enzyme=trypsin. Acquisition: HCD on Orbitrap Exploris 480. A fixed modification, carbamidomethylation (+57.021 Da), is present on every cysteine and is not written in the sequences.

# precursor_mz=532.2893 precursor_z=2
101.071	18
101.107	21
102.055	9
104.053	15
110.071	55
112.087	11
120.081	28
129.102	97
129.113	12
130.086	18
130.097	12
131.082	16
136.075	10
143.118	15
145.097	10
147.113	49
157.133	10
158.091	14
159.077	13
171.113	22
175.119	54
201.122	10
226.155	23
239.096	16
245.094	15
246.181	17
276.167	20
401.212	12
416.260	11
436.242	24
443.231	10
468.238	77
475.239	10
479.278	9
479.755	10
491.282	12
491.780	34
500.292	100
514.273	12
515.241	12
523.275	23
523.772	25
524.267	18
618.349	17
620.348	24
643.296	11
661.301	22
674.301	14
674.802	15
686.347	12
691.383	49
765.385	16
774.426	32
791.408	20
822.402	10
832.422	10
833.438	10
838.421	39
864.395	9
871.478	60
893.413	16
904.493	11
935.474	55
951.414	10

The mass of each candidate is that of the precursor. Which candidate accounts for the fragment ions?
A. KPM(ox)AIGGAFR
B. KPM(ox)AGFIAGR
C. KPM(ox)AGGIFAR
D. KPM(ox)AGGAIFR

Option: B; peptide: KPM(ox)AGFIAGR. Matched ions (b and y): 7 for A, 9 for B, 7 for C and 7 for D.

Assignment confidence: 99%
Assigned peaks:
175.119  y1 +R
416.260  y4 +IAG
620.348  y6 +GF
691.383  y7 +A
838.421  y8 +M(ox)
935.474  y9 +P
468.238  y9++
226.155  b2 +KP
832.422  b8
158.091  y1-NH3
774.426  y8-CH4SO
871.478  y9-CH4SO
436.242  y9-CH4SO++
101.107  a1
500.292  precursor-CH4SO++
523.275  precursor-H2O++
523.772  precursor-NH3++
104.053  M immonium
112.087  R-NH3 immonium
120.081  F immonium
129.113  R immonium